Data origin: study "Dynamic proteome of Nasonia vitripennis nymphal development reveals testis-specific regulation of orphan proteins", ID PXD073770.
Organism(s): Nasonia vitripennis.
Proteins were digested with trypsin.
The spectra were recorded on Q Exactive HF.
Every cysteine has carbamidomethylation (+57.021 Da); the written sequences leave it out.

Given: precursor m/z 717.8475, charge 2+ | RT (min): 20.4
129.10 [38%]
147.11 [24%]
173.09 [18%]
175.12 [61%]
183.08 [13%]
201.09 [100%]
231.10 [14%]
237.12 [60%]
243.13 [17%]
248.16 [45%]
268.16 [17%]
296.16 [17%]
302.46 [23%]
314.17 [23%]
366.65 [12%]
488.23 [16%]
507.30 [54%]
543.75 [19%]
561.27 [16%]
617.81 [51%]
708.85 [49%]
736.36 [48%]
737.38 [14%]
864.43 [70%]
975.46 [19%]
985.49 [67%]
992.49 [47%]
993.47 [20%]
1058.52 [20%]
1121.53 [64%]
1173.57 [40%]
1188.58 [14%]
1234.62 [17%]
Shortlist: {"EAIEQQNDGFKR": "90%"}
Formula: C60H95N19O22
Error: -6.6 ppm
Explained intensity: 62%
Cleavages seen: 7 of 11
Source protein: UTP--glucose-1-phosphate uridylyltransferase (100122586, A0A7M7GF71)
Protein positions: 53-64
Species: Nasonia vitripennis
Order not shown by the fragments: E1-A2, N7-D8, G9-K11
Assigned peaks: 201.09 = b2 | 864.43 = y7 | 1121.53 = y9 | 175.12 = y1 | 507.30 = y4 | 617.81 = y10^2 | 708.85 = precursor-H2O^2 | 736.36 = y6 | 992.49 = y8 | 314.17 = b3 | 975.46 = y8-NH3 | 173.09 = a2 | 1234.62 = y10 | 243.13 = int. IE | 296.16 = b3-H2O | 561.27 = y9^2 | 488.23 = y8-NH3^2 | 183.08 = b2-H2O